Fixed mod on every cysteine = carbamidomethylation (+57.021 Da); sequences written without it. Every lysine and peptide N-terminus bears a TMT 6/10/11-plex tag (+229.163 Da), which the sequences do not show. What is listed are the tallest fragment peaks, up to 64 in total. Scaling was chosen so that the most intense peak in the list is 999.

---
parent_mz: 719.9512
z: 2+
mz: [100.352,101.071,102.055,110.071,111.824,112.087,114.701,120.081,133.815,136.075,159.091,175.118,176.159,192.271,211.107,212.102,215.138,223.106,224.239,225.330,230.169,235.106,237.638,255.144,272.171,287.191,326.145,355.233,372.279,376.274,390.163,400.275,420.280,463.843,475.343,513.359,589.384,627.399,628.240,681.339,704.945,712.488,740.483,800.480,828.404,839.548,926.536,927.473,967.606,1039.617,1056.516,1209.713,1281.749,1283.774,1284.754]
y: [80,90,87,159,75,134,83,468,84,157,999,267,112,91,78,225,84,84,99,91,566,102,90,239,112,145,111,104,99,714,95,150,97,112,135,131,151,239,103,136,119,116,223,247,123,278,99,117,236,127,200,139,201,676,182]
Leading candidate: GILNLVQISPR
Probability correct: 0.99
Mods: only the fixed ones
Calculated mass: 1437.8870 Da
Mass error: +0.6 ppm
Explained intensity: 32%
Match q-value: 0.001
Protein match: Vitellogenin (NEMVEDRAFT_v1g205229, A7S177)
Neutral mass: 1437.888 Da
Peak assignments: 101.071 -> Q immonium, 112.087 -> R-NH3 immonium, 175.118 -> y1, 230.169 -> tag ion, 255.144 -> y2-NH3, 272.171 -> y2, 287.191 -> b1, 372.279 -> a2, 400.275 -> b2, 513.359 -> b3, 627.399 -> b4, 712.488 -> a5, 740.483 -> b5, 839.548 -> b6, 926.536 -> y8, 967.606 -> b7, 1039.617 -> y9

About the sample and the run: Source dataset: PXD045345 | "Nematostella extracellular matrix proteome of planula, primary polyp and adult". The sample under study is from Nematostella vectensis. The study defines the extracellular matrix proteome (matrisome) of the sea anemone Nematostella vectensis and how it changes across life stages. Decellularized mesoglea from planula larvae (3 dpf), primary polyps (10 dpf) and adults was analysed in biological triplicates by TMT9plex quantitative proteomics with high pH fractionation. Conditions of this sample: material: decellularized mesoglea (extracellular matrix). The peptides come from proteins digested with trypsin. The mass spectrometer was Q Exactive.